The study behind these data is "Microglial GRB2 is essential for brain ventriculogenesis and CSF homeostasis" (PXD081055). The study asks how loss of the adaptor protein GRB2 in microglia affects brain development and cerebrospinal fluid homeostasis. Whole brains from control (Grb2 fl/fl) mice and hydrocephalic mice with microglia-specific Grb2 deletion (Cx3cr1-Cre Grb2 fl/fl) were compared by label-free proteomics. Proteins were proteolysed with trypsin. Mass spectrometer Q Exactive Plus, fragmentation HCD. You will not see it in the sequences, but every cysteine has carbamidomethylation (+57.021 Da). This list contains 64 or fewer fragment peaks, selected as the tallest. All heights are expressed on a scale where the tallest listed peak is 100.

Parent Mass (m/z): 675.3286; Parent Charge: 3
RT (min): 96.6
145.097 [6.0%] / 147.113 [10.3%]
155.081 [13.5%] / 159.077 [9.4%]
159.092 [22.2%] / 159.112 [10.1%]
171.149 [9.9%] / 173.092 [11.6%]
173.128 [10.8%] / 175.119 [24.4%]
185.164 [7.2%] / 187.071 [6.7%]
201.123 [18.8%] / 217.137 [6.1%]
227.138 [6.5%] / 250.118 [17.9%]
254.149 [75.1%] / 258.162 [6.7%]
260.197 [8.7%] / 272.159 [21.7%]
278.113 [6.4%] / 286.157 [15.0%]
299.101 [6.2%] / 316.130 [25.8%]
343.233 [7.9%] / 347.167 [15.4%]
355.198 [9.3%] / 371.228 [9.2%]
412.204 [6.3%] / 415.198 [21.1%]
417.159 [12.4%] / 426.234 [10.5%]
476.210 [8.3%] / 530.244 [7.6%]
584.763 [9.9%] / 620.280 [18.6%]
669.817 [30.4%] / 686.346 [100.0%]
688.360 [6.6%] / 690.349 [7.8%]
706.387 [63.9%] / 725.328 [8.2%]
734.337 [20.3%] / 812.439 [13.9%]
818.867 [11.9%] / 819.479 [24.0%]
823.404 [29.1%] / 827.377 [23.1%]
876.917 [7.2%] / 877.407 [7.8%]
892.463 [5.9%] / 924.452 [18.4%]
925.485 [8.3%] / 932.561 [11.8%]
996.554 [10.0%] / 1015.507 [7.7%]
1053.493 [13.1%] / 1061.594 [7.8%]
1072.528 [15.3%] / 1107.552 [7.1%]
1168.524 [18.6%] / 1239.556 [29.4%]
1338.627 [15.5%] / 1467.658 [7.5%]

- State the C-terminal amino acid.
  Residue: arginine (R).

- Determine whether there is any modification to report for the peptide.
  The answer is no.

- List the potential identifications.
  #1 ATVVWEVADETHPLEGDR (0.99)

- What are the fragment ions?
  145.097: a2, 155.081: b2-H2O, 159.077: int. AD-CO, 159.092: immonium W, 173.092: b2, 173.128: int. TV-CO, 175.119: y1, 187.071: int. AD, 201.123: int. TV, 254.149: b3-H2O, 258.162: int. VW-CO, 272.159: b3, 286.157: int. VW, 316.130: int. WE, 343.233: a4, 347.167: y3, 371.228: b4, 412.204: y7++, 415.198: int. VWE, 417.159: int. ADET, 476.210: y4, 584.763: y10++, 620.280: y11++, 669.817: b12++, 686.346: b6, 725.328: y13-H2O++, 734.337: y13++, 818.867: y14-NH3++, 823.404: y7, 827.377: y14++, 876.917: y15++, 924.452: y8, 1053.493: y9, 1168.524: y10, 1239.556: y11, 1338.627: b12, 1467.658: y13